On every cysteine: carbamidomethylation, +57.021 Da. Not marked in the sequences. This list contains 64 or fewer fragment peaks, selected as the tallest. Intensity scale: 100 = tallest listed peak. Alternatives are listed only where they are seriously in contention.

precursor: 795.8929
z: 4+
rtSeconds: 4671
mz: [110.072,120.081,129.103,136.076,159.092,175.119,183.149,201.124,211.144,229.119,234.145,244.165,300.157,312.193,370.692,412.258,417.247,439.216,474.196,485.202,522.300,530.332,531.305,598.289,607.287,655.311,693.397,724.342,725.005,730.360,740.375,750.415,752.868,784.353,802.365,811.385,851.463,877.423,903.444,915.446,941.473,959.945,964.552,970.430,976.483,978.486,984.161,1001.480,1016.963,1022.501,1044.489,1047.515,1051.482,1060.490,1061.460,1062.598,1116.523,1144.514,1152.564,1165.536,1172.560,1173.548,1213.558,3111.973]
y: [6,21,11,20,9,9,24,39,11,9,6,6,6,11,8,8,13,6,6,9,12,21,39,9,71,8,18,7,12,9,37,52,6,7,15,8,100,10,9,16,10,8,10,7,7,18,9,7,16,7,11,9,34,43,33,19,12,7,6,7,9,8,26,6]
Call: VNKDCIFVAWDRPDSDGGSPITGYLIER
ID confidence: 99%
Other possibilities: n/a
Modified residues: only the fixed ones | Mass error: +2.5 ppm | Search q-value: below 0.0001 | Protein: Titin (Ttn, A2ASS6) | Order not fixed by the main ion series: V1-I6, W10-R12, P13-D16, I26-E27
Interpreted peaks: 851.463: y7; 750.415: y6; 1060.490: b19²⁺; 531.305: y9²⁺; 1051.482: b19-H2O²⁺; 183.149: internal PI-CO; 120.081: imm(F); 530.332: y4; 136.076: imm(Y); 693.397: y5; 1016.963: b18²⁺; 417.247: y3; 522.300: y9-H2O²⁺; 211.144: internal PI; 312.193: internal PIT; 964.552: y8; 877.423: b7; 730.360: b6; 1047.515: b9; 175.119: y1; 159.092: imm(W); 959.945: b16²⁺; 976.483: b8; 1165.536: b21²⁺; 1152.564: y21²⁺; 439.216: b7²⁺; 752.868: b12²⁺

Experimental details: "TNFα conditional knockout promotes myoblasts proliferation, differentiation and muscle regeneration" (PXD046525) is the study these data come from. Sample species: Mus musculus. The sample: material: primary myoblasts; genotype: floxed control (Tnf flox); time: 2 days differentiation; extract: nuclear protein fraction. Proteolysis: trypsin. The fragmentation method was HCD, and the measurements were made on Orbitrap Exploris 480.